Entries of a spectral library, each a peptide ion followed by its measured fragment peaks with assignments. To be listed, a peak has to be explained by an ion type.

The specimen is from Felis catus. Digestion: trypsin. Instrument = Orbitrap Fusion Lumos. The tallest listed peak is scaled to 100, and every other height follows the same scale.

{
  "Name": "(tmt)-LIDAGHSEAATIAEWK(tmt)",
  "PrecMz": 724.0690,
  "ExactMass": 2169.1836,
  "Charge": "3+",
  "Mz": [102.055, 110.071, 159.091, 217.081, 230.169, 244.092, 376.275, 418.744, 453.254, 462.260, 515.302, 517.776, 526.781, 553.294, 562.299, 562.354, 571.364, 597.819, 639.336, 642.401, 648.339, 691.397, 699.422, 762.432, 836.484, 875.516, 976.565, 1047.601, 1118.638],
  "ab": [10, 89, 10, 9, 79, 11, 72, 57, 33, 39, 23, 60, 72, 34, 100, 57, 52, 40, 81, 18, 12, 46, 95, 92, 10, 30, 29, 14, 10],
  "label": ["imm. E", "imm. H", "imm. W", "internal SE", "cleaved tag", "internal DAG", "y1", "b6++", "b7-H2O++", "b7++", "y7-H2O++", "b8-H2O++", "b8++", "b9-H2O++", "b9++", "y2", "b3", "b10++", "b11-H2O++", "b4", "b11++", "y3", "b5", "y4", "b6", "y5", "y6", "y7", "y8"]
}
Estimated probability: 99%

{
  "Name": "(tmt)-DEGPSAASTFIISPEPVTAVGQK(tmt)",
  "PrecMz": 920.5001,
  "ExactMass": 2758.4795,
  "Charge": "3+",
  "Mz": [120.080, 227.102, 230.169, 298.175, 376.275, 504.335, 514.817, 561.354, 642.412, 660.424, 697.332, 715.344, 731.460, 786.382, 832.508, 857.415, 926.436, 1027.486, 1028.626, 1045.498, 1174.557, 1192.566, 1254.720, 1305.648, 1341.750, 1418.733, 1454.843, 1505.756],
  "ab": [41, 11, 96, 12, 61, 11, 18, 85, 23, 36, 11, 16, 26, 33, 36, 33, 16, 56, 62, 25, 15, 44, 100, 23, 30, 18, 25, 12],
  "label": ["imm. F", "internal PE", "cleaved tag", "internal ISP", "y1", "y2", "y8++", "y3", "y4-H2O", "y4", "b5-H2O", "b5", "y5", "b6", "y6", "b7", "b8-H2O", "b9-H2O", "y8", "b9", "b10-H2O", "b10", "y10", "b11", "y11", "b12", "y12", "b13"]
}
Estimated probability: 99%

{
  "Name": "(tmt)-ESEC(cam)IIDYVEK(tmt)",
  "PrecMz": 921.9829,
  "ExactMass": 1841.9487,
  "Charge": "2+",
  "Mz": [136.075, 230.169, 331.217, 359.211, 376.274, 446.242, 505.316, 547.291, 575.283, 604.383, 707.319, 717.309, 735.313, 767.445, 820.400, 848.396, 882.471, 912.970, 961.478, 995.556, 1076.505, 1108.635, 1239.564, 1268.666, 1338.630, 1467.676, 1484.743],
  "ab": [28, 100, 13, 27, 57, 14, 34, 7, 26, 15, 20, 4, 50, 62, 17, 47, 35, 27, 23, 25, 90, 11, 27, 11, 16, 13, 11],
  "label": ["imm. Y", "cleaved tag", "a1", "b1", "y1", "b2", "y2", "a3", "b3", "y3", "a4", "b4-H2O", "b4", "y4", "a5", "b5", "y5", "prec-H2O++", "b6", "y6", "b7", "y7", "b8", "y8", "b9", "b10", "y10"]
}
Estimated probability: 99%